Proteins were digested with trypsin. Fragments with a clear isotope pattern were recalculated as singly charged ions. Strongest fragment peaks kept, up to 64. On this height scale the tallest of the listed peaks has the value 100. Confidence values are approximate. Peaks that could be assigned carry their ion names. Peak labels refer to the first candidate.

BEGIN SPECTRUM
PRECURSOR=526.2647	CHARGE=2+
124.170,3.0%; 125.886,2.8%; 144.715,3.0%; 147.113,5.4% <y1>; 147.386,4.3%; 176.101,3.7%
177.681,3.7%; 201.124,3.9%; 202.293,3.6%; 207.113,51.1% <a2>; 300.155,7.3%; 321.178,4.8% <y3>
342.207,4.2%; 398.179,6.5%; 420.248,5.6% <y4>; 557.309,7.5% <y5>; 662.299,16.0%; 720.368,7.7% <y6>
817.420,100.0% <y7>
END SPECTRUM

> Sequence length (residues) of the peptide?
It has 9 residues.

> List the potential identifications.
SFPYHVSSK
Match probability: 99%